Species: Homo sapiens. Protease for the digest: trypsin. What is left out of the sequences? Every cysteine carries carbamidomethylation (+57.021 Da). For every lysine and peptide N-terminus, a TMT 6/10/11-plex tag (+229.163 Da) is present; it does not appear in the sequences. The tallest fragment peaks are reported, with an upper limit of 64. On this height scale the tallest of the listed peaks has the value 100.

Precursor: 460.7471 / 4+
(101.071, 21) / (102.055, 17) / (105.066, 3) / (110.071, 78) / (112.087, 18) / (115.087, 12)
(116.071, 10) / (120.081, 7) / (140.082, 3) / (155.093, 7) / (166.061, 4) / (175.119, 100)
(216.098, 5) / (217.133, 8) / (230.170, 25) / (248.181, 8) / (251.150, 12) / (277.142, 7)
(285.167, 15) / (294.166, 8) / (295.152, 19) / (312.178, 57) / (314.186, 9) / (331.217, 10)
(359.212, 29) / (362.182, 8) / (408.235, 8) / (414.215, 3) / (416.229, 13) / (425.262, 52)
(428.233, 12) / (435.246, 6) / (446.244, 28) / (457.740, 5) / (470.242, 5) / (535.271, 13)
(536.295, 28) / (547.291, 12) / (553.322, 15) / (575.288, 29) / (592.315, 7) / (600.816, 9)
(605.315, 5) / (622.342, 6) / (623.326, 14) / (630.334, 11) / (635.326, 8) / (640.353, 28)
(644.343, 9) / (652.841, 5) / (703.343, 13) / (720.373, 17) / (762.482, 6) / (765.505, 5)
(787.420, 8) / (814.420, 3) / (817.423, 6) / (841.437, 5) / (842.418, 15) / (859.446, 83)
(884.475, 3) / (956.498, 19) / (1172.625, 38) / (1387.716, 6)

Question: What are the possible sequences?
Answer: ESEQRPPFSQLHR (prob. 99%)

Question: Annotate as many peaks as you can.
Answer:
m/z 101.071: Imm-Q
m/z 102.055: Imm-E
m/z 110.071: Imm-H
m/z 112.087: Imm-R-NH3
m/z 120.081: Imm-F
m/z 175.119: y1
m/z 216.098: internal SQ
m/z 230.170: cleaved tag
m/z 251.150: internal LH
m/z 285.167: internal QR
m/z 294.166: y2-H2O
m/z 295.152: y2-NH3
m/z 312.178: y2
m/z 331.217: a1
m/z 359.212: b1
m/z 408.235: y3-NH3
m/z 425.262: y3
m/z 428.233: b2-H2O
m/z 446.244: b2
m/z 470.242: b6-NH3++
m/z 536.295: y4-NH3
m/z 547.291: a3
m/z 553.322: y4
m/z 575.288: b3
m/z 600.816: b8++
m/z 622.342: y5-H2O
m/z 623.326: y5-NH3
m/z 635.326: b9-H2O++
m/z 640.353: y5
m/z 703.343: b4
m/z 787.420: y6
m/z 841.437: b5-H2O
m/z 842.418: b5-NH3
m/z 859.446: b5
m/z 884.475: y7
m/z 956.498: b6

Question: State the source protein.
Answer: Epithelial discoidin domain-containing receptor 1 (DDR1, Q08345), residues 891 to 903.

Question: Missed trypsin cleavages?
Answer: No.

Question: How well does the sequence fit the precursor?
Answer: The calculated m/z comes out at 460.7470, for an error of +0.1 ppm.